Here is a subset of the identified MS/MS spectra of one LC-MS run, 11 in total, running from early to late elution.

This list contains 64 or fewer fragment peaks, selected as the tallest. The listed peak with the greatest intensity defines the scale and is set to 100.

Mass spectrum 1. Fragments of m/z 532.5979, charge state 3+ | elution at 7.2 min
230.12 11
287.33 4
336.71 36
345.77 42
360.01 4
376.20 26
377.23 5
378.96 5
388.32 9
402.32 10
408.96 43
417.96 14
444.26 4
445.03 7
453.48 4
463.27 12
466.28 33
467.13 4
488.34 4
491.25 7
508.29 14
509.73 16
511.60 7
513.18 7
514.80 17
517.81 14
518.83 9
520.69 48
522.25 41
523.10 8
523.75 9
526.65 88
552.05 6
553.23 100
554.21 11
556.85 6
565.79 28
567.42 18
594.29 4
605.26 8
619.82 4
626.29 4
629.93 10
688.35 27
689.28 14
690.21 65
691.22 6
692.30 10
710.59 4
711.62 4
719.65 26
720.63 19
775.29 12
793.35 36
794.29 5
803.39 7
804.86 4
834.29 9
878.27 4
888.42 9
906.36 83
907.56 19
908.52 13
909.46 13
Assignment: (+229.16)-QC(+57.02)SSTLHSGAYR
Match probability: 99%
Not ruled out: none
Mods: a TMT 6/10/11-plex tag on the N-terminus and carbamidomethylation on C2
Protein: MICAL-like protein 2 (Micall2, Q3TN34)
Organism: Mus musculus
Neutral mass: 1594.772 Da
Labelled peaks:
230.12 11 n/a
287.33 4 n/a
336.71 36 n/a
345.77 42 y6++
360.01 4 n/a
376.20 26 n/a
377.23 5 n/a
378.96 5 n/a
388.32 9 n/a
402.32 10 y7++
408.96 43 y3+
417.96 14 n/a
444.26 4 n/a
445.03 7 n/a
453.48 4 n/a
463.27 12 n/a
466.28 33 y4+
467.13 4 y4+ iso1
488.34 4 n/a
491.25 7 n/a
508.29 14 n/a
509.73 16 n/a
511.60 7 n/a
513.18 7 n/a
514.80 17 n/a
517.81 14 n/a
518.83 9 n/a
520.69 48 n/a
522.25 41 b7++
523.10 8 n/a
523.75 9 n/a
526.65 88 precursor-H2O+++
552.05 6 n/a
553.23 100 y5+
554.21 11 y5+ iso1
556.85 6 n/a
565.79 28 b8++
567.42 18 n/a
594.29 4 b9++
605.26 8 b3+
619.82 4 y11++
626.29 4 n/a
629.93 10 b10++
688.35 27 n/a
689.28 14 n/a
690.21 65 y6+
691.22 6 y6+ iso1
692.30 10 b4+
710.59 4 n/a
711.62 4 n/a
719.65 26 n/a
720.63 19 n/a
775.29 12 b5-H2O+
793.35 36 b5+
794.29 5 b5+ iso1
803.39 7 y7+
804.86 4 n/a
834.29 9 n/a
878.27 4 n/a
888.42 9 n/a
906.36 83 b6+
907.56 19 b6+ iso1
908.52 13 n/a
909.46 13 n/a

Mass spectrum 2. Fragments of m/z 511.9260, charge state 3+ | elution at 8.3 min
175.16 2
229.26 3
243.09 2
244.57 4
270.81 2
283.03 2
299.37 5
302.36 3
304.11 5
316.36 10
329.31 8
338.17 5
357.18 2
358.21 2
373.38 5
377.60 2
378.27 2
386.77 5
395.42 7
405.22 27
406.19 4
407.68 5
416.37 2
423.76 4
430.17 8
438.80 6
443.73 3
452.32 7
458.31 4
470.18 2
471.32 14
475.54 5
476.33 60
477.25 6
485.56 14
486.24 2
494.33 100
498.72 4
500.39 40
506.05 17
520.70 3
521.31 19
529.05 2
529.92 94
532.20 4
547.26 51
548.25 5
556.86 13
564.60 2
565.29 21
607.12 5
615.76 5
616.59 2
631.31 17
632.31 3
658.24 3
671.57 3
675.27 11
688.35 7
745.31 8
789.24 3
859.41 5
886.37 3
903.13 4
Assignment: (+229.16)-QLC(+57.02)GGNQAATER
Match probability: 99%
Not ruled out: none
Mods: a TMT 6/10/11-plex tag on the N-terminus and carbamidomethylation on C3
Neutral mass: 1532.756 Da
Labelled peaks:
175.16 2 y1+
229.26 3 n/a
243.09 2 n/a
244.57 4 n/a
270.81 2 n/a
283.03 2 n/a
299.37 5 n/a
302.36 3 n/a
304.11 5 y2+
316.36 10 b3++
329.31 8 n/a
338.17 5 y6++
357.18 2 n/a
358.21 2 n/a
373.38 5 n/a
377.60 2 n/a
378.27 2 n/a
386.77 5 n/a
395.42 7 n/a
405.22 27 y3+
406.19 4 y3+ iso1
407.68 5 n/a
416.37 2 n/a
423.76 4 y8++
430.17 8 b6++
438.80 6 n/a
443.73 3 n/a
452.32 7 y9++
458.31 4 y4-H2O+
470.18 2 n/a
471.32 14 b2+
475.54 5 n/a
476.33 60 y4+
477.25 6 y4+ iso1
485.56 14 n/a
486.24 2 n/a
494.33 100 b7++
498.72 4 n/a
500.39 40 n/a
506.05 17 precursor-H2O+++
520.70 3 n/a
521.31 19 n/a
529.05 2 n/a
529.92 94 b8++
532.20 4 y10++
547.26 51 y5+
548.25 5 y5+ iso1
556.86 13 n/a
564.60 2 n/a
565.29 21 b9++
607.12 5 n/a
615.76 5 b10++
616.59 2 n/a
631.31 17 b3+
632.31 3 b3+ iso1
658.24 3 n/a
671.57 3 n/a
675.27 11 y6+
688.35 7 b4+
745.31 8 b5+
789.24 3 n/a
859.41 5 b6+
886.37 3 n/a
903.13 4 n/a

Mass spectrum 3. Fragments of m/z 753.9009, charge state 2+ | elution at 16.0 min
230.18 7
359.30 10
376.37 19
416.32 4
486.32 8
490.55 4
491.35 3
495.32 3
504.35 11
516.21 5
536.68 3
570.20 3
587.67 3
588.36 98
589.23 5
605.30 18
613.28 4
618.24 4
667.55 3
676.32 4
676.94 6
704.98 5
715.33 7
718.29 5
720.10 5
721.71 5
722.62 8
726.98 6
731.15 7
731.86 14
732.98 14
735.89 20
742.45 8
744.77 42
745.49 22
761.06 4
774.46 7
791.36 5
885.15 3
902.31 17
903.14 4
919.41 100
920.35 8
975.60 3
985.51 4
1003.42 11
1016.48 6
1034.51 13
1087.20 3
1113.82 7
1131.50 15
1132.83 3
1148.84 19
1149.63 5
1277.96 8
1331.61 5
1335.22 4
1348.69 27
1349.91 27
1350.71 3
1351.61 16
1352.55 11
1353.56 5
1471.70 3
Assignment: (+229.16)-ENDWQTQK(+229.16)
Match probability: 99%
Not ruled out: none
Mods: a TMT 6/10/11-plex tag on the N-terminus and a TMT 6/10/11-plex tag on K8
Protein: Tyrosyl-DNA phosphodiesterase 2 (Tdp2, Q9JJX7)
Organism: Mus musculus
Neutral mass: 1505.787 Da
Labelled peaks:
230.18 7 n/a
359.30 10 b1+ or y1-NH3+
376.37 19 y1+
416.32 4 n/a
486.32 8 y2-H2O+
490.55 4 n/a
491.35 3 n/a
495.32 3 n/a
504.35 11 y2+
516.21 5 n/a
536.68 3 n/a
570.20 3 b3-H2O+
587.67 3 n/a
588.36 98 b3+
589.23 5 b3+ iso1
605.30 18 y3+
613.28 4 n/a
618.24 4 n/a
667.55 3 n/a
676.32 4 n/a
676.94 6 n/a
704.98 5 n/a
715.33 7 y4-H2O+
718.29 5 n/a
720.10 5 n/a
721.71 5 n/a
722.62 8 n/a
726.98 6 n/a
731.15 7 n/a
731.86 14 n/a
732.98 14 n/a
735.89 20 n/a
742.45 8 n/a
744.77 42 precursor-H2O++
745.49 22 n/a
761.06 4 n/a
774.46 7 b4+
791.36 5 n/a
885.15 3 n/a
902.31 17 b5+
903.14 4 b5+ iso1
919.41 100 y5+
920.35 8 y5+ iso1
975.60 3 n/a
985.51 4 b6-H2O+
1003.42 11 b6+
1016.48 6 y6-H2O+
1034.51 13 y6+
1087.20 3 n/a
1113.82 7 n/a
1131.50 15 b7+
1132.83 3 n/a
1148.84 19 y7+
1149.63 5 n/a
1277.96 8 n/a
1331.61 5 n/a
1335.22 4 n/a
1348.69 27 n/a
1349.91 27 n/a
1350.71 3 n/a
1351.61 16 n/a
1352.55 11 n/a
1353.56 5 n/a
1471.70 3 n/a

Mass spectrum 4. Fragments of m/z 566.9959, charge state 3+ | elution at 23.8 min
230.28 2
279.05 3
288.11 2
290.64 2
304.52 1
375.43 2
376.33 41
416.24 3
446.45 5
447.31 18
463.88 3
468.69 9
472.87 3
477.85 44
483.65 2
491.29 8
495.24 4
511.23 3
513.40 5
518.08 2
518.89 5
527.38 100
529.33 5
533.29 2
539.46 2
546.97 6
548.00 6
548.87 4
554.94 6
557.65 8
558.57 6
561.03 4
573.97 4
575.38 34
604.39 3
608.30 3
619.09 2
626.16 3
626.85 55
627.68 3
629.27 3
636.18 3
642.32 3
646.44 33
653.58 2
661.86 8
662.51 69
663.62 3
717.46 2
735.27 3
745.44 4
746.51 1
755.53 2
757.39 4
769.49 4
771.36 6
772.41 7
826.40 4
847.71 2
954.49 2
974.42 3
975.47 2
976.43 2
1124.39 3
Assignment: (+229.16)-HQISMQVAQAK(+229.16)
Match probability: 99%
Not ruled out: none
Mods: a TMT 6/10/11-plex tag on the N-terminus and a TMT 6/10/11-plex tag on K11
Protein: 1-acyl-sn-glycerol-3-phosphate acyltransferase delta (Agpat4, Q8K4X7)
Organism: Mus musculus
Neutral mass: 1697.966 Da
Labelled peaks:
230.28 2 n/a
279.05 3 n/a
288.11 2 n/a
290.64 2 n/a
304.52 1 n/a
375.43 2 n/a
376.33 41 y1+
416.24 3 n/a
446.45 5 n/a
447.31 18 y2+
463.88 3 n/a
468.69 9 b6-H2O++
472.87 3 n/a
477.85 44 b6++
483.65 2 n/a
491.29 8 n/a
495.24 4 b2+
511.23 3 n/a
513.40 5 n/a
518.08 2 n/a
518.89 5 n/a
527.38 100 b7++
529.33 5 n/a
533.29 2 n/a
539.46 2 n/a
546.97 6 n/a
548.00 6 n/a
548.87 4 n/a
554.94 6 n/a
557.65 8 n/a
558.57 6 n/a
561.03 4 n/a
573.97 4 n/a
575.38 34 y3+
604.39 3 n/a
608.30 3 b3+
619.09 2 n/a
626.16 3 n/a
626.85 55 b9++
627.68 3 n/a
629.27 3 n/a
636.18 3 n/a
642.32 3 n/a
646.44 33 y4+
653.58 2 n/a
661.86 8 n/a
662.51 69 b10++
663.62 3 n/a
717.46 2 n/a
735.27 3 n/a
745.44 4 y5+
746.51 1 y5+ iso1
755.53 2 n/a
757.39 4 n/a
769.49 4 n/a
771.36 6 n/a
772.41 7 n/a
826.40 4 b5+
847.71 2 n/a
954.49 2 b6+
974.42 3 n/a
975.47 2 n/a
976.43 2 n/a
1124.39 3 n/a

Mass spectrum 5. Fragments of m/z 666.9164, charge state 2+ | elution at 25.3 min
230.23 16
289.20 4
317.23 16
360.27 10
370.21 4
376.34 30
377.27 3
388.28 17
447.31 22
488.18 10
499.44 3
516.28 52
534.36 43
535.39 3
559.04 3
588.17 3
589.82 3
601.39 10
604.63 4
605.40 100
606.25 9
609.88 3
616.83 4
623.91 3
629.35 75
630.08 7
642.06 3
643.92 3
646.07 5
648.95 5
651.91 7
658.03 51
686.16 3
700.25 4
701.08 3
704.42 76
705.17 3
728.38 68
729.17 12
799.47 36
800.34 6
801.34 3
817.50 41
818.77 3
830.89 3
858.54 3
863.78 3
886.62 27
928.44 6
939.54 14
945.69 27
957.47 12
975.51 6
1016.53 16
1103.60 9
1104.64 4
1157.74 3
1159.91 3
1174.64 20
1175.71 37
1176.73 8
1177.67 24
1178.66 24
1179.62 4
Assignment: (+229.16)-SAQLVASAK(+229.16)
Match probability: 99%
Not ruled out: none
Mods: a TMT 6/10/11-plex tag on the N-terminus and a TMT 6/10/11-plex tag on K9
Protein: E3 ubiquitin-protein ligase RNF213 (Rnf213, E9Q555)
Organism: Mus musculus
Neutral mass: 1331.818 Da
Labelled peaks:
230.23 16 n/a
289.20 4 a1+
317.23 16 b1+
360.27 10 a2+
370.21 4 b2-H2O+
376.34 30 y1+
377.27 3 y1+ iso1
388.28 17 b2+
447.31 22 y2+
488.18 10 a3+
499.44 3 n/a
516.28 52 b3+
534.36 43 y3+
535.39 3 y3+ iso1
559.04 3 n/a
588.17 3 n/a
589.82 3 n/a
601.39 10 a4+
604.63 4 n/a
605.40 100 y4+
606.25 9 y4+ iso1
609.88 3 n/a
616.83 4 n/a
623.91 3 n/a
629.35 75 b4+
630.08 7 n/a
642.06 3 n/a
643.92 3 n/a
646.07 5 n/a
648.95 5 n/a
651.91 7 n/a
658.03 51 precursor-H2O++
686.16 3 n/a
700.25 4 n/a
701.08 3 n/a
704.42 76 y5+
705.17 3 n/a
728.38 68 b5+
729.17 12 n/a
799.47 36 b6+
800.34 6 b6+ iso1
801.34 3 n/a
817.50 41 y6+
818.77 3 n/a
830.89 3 n/a
858.54 3 a7+
863.78 3 n/a
886.62 27 b7+
928.44 6 n/a
939.54 14 b8-H2O+
945.69 27 y7+
957.47 12 b8+
975.51 6 n/a
1016.53 16 y8+
1103.60 9 n/a
1104.64 4 n/a
1157.74 3 n/a
1159.91 3 n/a
1174.64 20 n/a
1175.71 37 n/a
1176.73 8 n/a
1177.67 24 n/a
1178.66 24 n/a
1179.62 4 n/a

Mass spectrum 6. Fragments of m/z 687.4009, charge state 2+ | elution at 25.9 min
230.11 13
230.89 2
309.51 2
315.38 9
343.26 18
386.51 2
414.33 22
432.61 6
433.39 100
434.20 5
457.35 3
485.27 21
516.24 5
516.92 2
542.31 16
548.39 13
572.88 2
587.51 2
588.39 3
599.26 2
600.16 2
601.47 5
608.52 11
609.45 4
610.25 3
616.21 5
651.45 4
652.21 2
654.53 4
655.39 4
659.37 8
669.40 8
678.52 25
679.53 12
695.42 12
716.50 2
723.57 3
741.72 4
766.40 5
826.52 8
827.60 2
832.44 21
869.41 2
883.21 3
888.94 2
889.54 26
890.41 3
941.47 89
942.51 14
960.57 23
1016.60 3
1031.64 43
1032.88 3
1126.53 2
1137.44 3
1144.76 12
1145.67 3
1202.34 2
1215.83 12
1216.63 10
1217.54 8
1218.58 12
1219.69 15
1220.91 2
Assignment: (+229.16)-LAAGHFDGK(+229.16)
Match probability: 99%
Not ruled out: none
Mods: a TMT 6/10/11-plex tag on the N-terminus and a TMT 6/10/11-plex tag on K9
Protein: NmrA-like family domain-containing protein 1 (Nmral1, Q8K2T1)
Organism: Mus musculus
Neutral mass: 1372.787 Da
Labelled peaks:
230.11 13 n/a
230.89 2 n/a
309.51 2 n/a
315.38 9 a1+
343.26 18 b1+
386.51 2 n/a
414.33 22 b2+
432.61 6 n/a
433.39 100 y2+
434.20 5 y2+ iso1
457.35 3 a3+
485.27 21 b3+
516.24 5 y8++
516.92 2 n/a
542.31 16 b4+
548.39 13 y3+
572.88 2 n/a
587.51 2 n/a
588.39 3 n/a
599.26 2 n/a
600.16 2 n/a
601.47 5 n/a
608.52 11 n/a
609.45 4 n/a
610.25 3 n/a
616.21 5 n/a
651.45 4 a5+
652.21 2 n/a
654.53 4 n/a
655.39 4 n/a
659.37 8 n/a
669.40 8 n/a
678.52 25 precursor-H2O++
679.53 12 n/a
695.42 12 y4+
716.50 2 n/a
723.57 3 n/a
741.72 4 n/a
766.40 5 n/a
826.52 8 b6+
827.60 2 b6+ iso1
832.44 21 y5+
869.41 2 n/a
883.21 3 n/a
888.94 2 n/a
889.54 26 y6+
890.41 3 y6+ iso1
941.47 89 b7+
942.51 14 n/a
960.57 23 y7+
1016.60 3 n/a
1031.64 43 y8+
1032.88 3 n/a
1126.53 2 n/a
1137.44 3 n/a
1144.76 12 n/a
1145.67 3 n/a
1202.34 2 n/a
1215.83 12 n/a
1216.63 10 n/a
1217.54 8 n/a
1218.58 12 n/a
1219.69 15 n/a
1220.91 2 n/a

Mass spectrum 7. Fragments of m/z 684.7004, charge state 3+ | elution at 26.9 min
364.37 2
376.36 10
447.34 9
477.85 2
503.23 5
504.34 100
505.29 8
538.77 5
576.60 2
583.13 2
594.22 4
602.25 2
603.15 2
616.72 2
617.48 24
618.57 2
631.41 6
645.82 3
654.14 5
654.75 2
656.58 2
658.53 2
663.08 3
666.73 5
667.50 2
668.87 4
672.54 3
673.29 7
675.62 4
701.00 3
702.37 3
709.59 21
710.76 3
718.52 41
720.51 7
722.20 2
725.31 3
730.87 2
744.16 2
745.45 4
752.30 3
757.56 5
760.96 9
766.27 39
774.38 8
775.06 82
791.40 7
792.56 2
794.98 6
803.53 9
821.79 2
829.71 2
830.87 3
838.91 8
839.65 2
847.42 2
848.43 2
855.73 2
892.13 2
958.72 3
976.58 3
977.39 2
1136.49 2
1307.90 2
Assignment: (+229.16)-C(+57.02)GGNEM(+15.99)DSLLIIQK(+229.16)
Match probability: 90%
Not ruled out: none
Mods: a TMT 6/10/11-plex tag on the N-terminus, carbamidomethylation on C1, oxidation on M6 and a TMT 6/10/11-plex tag on K14
Protein: Zinc finger and SCAN domain containing 4, pseudogene 1 (Zscan4-ps1, A0A1C7CYV3)
Organism: Mus musculus
Neutral mass: 2051.079 Da
Labelled peaks:
364.37 2 n/a
376.36 10 y1+
447.34 9 b2+
477.85 2 n/a
503.23 5 n/a
504.34 100 b3+ or y2+
505.29 8 n/a
538.77 5 n/a
576.60 2 n/a
583.13 2 n/a
594.22 4 n/a
602.25 2 n/a
603.15 2 n/a
616.72 2 n/a
617.48 24 y3+
618.57 2 y3+ iso1
631.41 6 n/a
645.82 3 n/a
654.14 5 n/a
654.75 2 n/a
656.58 2 n/a
658.53 2 n/a
663.08 3 n/a
666.73 5 n/a
667.50 2 n/a
668.87 4 n/a
672.54 3 n/a
673.29 7 n/a
675.62 4 n/a
701.00 3 n/a
702.37 3 n/a
709.59 21 b11-H2O++ or y10-NH3++
710.76 3 n/a
718.52 41 n/a
720.51 7 n/a
722.20 2 n/a
725.31 3 n/a
730.87 2 n/a
744.16 2 n/a
745.45 4 n/a
752.30 3 n/a
757.56 5 n/a
760.96 9 n/a
766.27 39 b12-H2O++ or y11-H2O++
774.38 8 n/a
775.06 82 b12++ or y11++
791.40 7 n/a
792.56 2 n/a
794.98 6 n/a
803.53 9 y12++
821.79 2 n/a
829.71 2 n/a
830.87 3 n/a
838.91 8 n/a
839.65 2 n/a
847.42 2 n/a
848.43 2 n/a
855.73 2 n/a
892.13 2 n/a
958.72 3 n/a
976.58 3 n/a
977.39 2 n/a
1136.49 2 n/a
1307.90 2 n/a

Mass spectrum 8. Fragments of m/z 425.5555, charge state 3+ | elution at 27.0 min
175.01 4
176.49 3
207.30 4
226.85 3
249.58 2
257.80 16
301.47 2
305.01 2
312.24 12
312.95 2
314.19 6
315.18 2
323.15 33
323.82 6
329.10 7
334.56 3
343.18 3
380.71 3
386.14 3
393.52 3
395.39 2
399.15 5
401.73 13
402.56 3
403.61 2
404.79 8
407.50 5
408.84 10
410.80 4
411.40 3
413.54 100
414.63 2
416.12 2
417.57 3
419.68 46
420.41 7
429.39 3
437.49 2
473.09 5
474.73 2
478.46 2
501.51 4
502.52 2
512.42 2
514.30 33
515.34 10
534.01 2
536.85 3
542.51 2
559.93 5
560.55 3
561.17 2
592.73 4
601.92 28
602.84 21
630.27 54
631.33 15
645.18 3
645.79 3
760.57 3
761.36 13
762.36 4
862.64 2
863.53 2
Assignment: (+229.16)-VWDMTTHR
Match probability: 99%
Not ruled out: none
Mods: a TMT 6/10/11-plex tag on the N-terminus
Neutral mass: 1273.645 Da
Labelled peaks:
175.01 4 y1+
176.49 3 n/a
207.30 4 n/a
226.85 3 n/a
249.58 2 n/a
257.80 16 y4++
301.47 2 n/a
305.01 2 n/a
312.24 12 y2+
312.95 2 n/a
314.19 6 n/a
315.18 2 n/a
323.15 33 y5++
323.82 6 n/a
329.10 7 b1+
334.56 3 n/a
343.18 3 n/a
380.71 3 y6++
386.14 3 n/a
393.52 3 n/a
395.39 2 n/a
399.15 5 n/a
401.73 13 n/a
402.56 3 n/a
403.61 2 n/a
404.79 8 n/a
407.50 5 n/a
408.84 10 n/a
410.80 4 n/a
411.40 3 n/a
413.54 100 y3+
414.63 2 y3+ iso1
416.12 2 n/a
417.57 3 n/a
419.68 46 precursor-H2O+++
420.41 7 n/a
429.39 3 n/a
437.49 2 n/a
473.09 5 n/a
474.73 2 n/a
478.46 2 n/a
501.51 4 n/a
502.52 2 n/a
512.42 2 n/a
514.30 33 y4+
515.34 10 n/a
534.01 2 n/a
536.85 3 n/a
542.51 2 n/a
559.93 5 n/a
560.55 3 n/a
561.17 2 n/a
592.73 4 n/a
601.92 28 n/a
602.84 21 n/a
630.27 54 b3+
631.33 15 b3+ iso1
645.18 3 y5+
645.79 3 n/a
760.57 3 n/a
761.36 13 b4+
762.36 4 b4+ iso1
862.64 2 n/a
863.53 2 n/a

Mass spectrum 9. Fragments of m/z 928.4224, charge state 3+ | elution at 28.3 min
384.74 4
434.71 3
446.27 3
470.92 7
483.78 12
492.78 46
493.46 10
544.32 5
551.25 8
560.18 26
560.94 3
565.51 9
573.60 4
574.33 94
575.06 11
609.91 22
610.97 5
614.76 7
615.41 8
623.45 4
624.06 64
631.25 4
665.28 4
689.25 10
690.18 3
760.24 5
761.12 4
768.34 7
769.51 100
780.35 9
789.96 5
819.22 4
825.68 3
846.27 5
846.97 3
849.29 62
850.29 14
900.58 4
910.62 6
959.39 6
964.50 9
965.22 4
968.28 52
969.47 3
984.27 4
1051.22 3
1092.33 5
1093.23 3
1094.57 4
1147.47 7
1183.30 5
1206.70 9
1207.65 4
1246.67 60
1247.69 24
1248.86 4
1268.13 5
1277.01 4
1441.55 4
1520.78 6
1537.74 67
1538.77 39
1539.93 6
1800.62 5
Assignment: (+229.16)-SQVSHTDYVPSFNQDPSSC(+57.02)GEGR
Match probability: 99%
Not ruled out: none
Mods: a TMT 6/10/11-plex tag on the N-terminus and carbamidomethylation on C19
Protein: U5 small nuclear ribonucleoprotein TSSC4 (Tssc4, Q9JHE7)
Organism: Mus musculus
Neutral mass: 2782.245 Da
Labelled peaks:
384.74 4 b5++
434.71 3 n/a
446.27 3 n/a
470.92 7 n/a
483.78 12 b7-H2O++
492.78 46 b7++
493.46 10 n/a
544.32 5 b3+
551.25 8 n/a
560.18 26 y5-H2O+
560.94 3 n/a
565.51 9 b8-H2O++
573.60 4 n/a
574.33 94 b8++
575.06 11 n/a
609.91 22 n/a
610.97 5 n/a
614.76 7 n/a
615.41 8 n/a
623.45 4 n/a
624.06 64 b9++
631.25 4 b4+
665.28 4 y6+
689.25 10 n/a
690.18 3 n/a
760.24 5 n/a
761.12 4 n/a
768.34 7 b5+
769.51 100 y14++
780.35 9 b12-H2O++ or y21+++
789.96 5 n/a
819.22 4 y15++
825.68 3 n/a
846.27 5 n/a
846.97 3 n/a
849.29 62 y8+
850.29 14 y8+ iso1
900.58 4 y16++
910.62 6 b14++
959.39 6 n/a
964.50 9 y9+
965.22 4 n/a
968.28 52 b15++
969.47 3 n/a
984.27 4 n/a
1051.22 3 b17-H2O++
1092.33 5 y10+
1093.23 3 y10+ iso1
1094.57 4 b18-H2O++
1147.47 7 b8+
1183.30 5 n/a
1206.70 9 y11+
1207.65 4 y11+ iso1
1246.67 60 b9+
1247.69 24 b9+ iso1
1248.86 4 n/a
1268.13 5 n/a
1277.01 4 n/a
1441.55 4 n/a
1520.78 6 n/a
1537.74 67 y14+
1538.77 39 y14+ iso1
1539.93 6 n/a
1800.62 5 n/a

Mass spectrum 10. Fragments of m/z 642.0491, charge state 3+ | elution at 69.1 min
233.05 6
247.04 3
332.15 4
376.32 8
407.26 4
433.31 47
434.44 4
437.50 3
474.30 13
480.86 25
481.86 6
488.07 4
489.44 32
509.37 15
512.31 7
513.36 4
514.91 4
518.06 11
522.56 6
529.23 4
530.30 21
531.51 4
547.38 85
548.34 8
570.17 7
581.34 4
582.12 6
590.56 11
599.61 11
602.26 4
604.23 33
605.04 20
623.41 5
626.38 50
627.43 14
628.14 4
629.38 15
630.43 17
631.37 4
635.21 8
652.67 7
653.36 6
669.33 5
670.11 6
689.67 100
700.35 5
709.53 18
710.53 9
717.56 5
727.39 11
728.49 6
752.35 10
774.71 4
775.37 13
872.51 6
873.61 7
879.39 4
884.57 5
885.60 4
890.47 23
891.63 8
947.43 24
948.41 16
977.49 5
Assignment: (+229.16)-AVLITYGPYAVNGK(+229.16)
Match probability: 99%
Not ruled out: none
Mods: a TMT 6/10/11-plex tag on the N-terminus and a TMT 6/10/11-plex tag on K14
Protein: Methyltransferase-like 26 (Mettl26, Q9DCS2)
Organism: Mus musculus
Neutral mass: 1923.125 Da
Labelled peaks:
233.05 6 n/a
247.04 3 n/a
332.15 4 n/a
376.32 8 y1+
407.26 4 n/a
433.31 47 y2+
434.44 4 y2+ iso1
437.50 3 n/a
474.30 13 b7++
480.86 25 n/a
481.86 6 n/a
488.07 4 n/a
489.44 32 y7++
509.37 15 n/a
512.31 7 n/a
513.36 4 n/a
514.91 4 n/a
518.06 11 y8++
522.56 6 n/a
529.23 4 y3-H2O+
530.30 21 y3-NH3+
531.51 4 n/a
547.38 85 y3+
548.34 8 y3+ iso1
570.17 7 n/a
581.34 4 n/a
582.12 6 n/a
590.56 11 n/a
599.61 11 y9++
602.26 4 n/a
604.23 33 b9++
605.04 20 n/a
623.41 5 n/a
626.38 50 b4+
627.43 14 b4+ iso1
628.14 4 n/a
629.38 15 y4-NH3+
630.43 17 n/a
631.37 4 n/a
635.21 8 n/a
652.67 7 n/a
653.36 6 n/a
669.33 5 n/a
670.11 6 n/a
689.67 100 b11++
700.35 5 y5-NH3+
709.53 18 b5-H2O+
710.53 9 b5-H2O+ iso1
717.56 5 y5+
727.39 11 b5+
728.49 6 b5+ iso1
752.35 10 n/a
774.71 4 n/a
775.37 13 b13++
872.51 6 b6-H2O+
873.61 7 n/a
879.39 4 n/a
884.57 5 n/a
885.60 4 n/a
890.47 23 b6+
891.63 8 b6+ iso1
947.43 24 b7+
948.41 16 b7+ iso1
977.49 5 y7+

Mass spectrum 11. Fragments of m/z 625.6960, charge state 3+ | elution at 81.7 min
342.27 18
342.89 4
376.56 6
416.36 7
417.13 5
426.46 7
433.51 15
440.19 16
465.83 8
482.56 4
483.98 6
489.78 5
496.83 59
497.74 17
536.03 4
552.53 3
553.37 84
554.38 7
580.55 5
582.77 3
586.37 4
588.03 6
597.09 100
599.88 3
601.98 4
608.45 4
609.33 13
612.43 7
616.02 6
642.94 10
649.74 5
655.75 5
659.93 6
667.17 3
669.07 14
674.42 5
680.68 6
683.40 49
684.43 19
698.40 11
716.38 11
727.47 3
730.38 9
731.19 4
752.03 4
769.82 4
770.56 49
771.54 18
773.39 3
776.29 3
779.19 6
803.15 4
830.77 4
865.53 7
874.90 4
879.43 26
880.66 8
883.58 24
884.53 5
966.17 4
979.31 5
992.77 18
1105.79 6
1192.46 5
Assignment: (+229.16)-INAGMYILSPAVLQR
Match probability: 99%
Not ruled out: none
Mods: a TMT 6/10/11-plex tag on the N-terminus
Neutral mass: 1874.066 Da
Labelled peaks:
342.27 18 y6++
342.89 4 n/a
376.56 6 n/a
416.36 7 y3+
417.13 5 n/a
426.46 7 n/a
433.51 15 y8-H2O++
440.19 16 b2-NH3+ or b6++
465.83 8 n/a
482.56 4 n/a
483.98 6 n/a
489.78 5 n/a
496.83 59 b7++
497.74 17 n/a
536.03 4 n/a
552.53 3 n/a
553.37 84 b8++
554.38 7 n/a
580.55 5 y10++
582.77 3 n/a
586.37 4 y5+
588.03 6 n/a
597.09 100 b9++
599.88 3 n/a
601.98 4 n/a
608.45 4 n/a
609.33 13 n/a
612.43 7 n/a
616.02 6 n/a
642.94 10 n/a
649.74 5 n/a
655.75 5 n/a
659.93 6 n/a
667.17 3 n/a
669.07 14 n/a
674.42 5 y12++
680.68 6 n/a
683.40 49 y6+
684.43 19 y6+ iso1
698.40 11 b5-H2O+
716.38 11 b5+
727.47 3 n/a
730.38 9 b12++
731.19 4 n/a
752.03 4 n/a
769.82 4 n/a
770.56 49 y7+
771.54 18 y7+ iso1
773.39 3 n/a
776.29 3 n/a
779.19 6 n/a
803.15 4 n/a
830.77 4 n/a
865.53 7 y8-H2O+
874.90 4 n/a
879.43 26 b6+
880.66 8 n/a
883.58 24 y8+
884.53 5 y8+ iso1
966.17 4 n/a
979.31 5 n/a
992.77 18 n/a
1105.79 6 n/a
1192.46 5 n/a

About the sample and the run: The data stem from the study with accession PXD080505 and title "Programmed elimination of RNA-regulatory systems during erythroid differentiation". Organisms in this study: Homo sapiens and Mus musculus. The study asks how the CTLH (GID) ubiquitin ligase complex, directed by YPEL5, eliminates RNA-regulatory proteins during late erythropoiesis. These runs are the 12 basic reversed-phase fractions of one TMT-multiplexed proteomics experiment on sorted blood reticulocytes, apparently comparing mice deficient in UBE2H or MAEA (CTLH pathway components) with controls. Recorded for this sample: material: sorted blood reticulocytes; method: TMT multiplexed, SPS-MS3 with FAIMS; fraction: BPRP fraction 10. The peptides result from digestion with trypsin. These are CID spectra. Fragment tolerance: 0.5 m/z.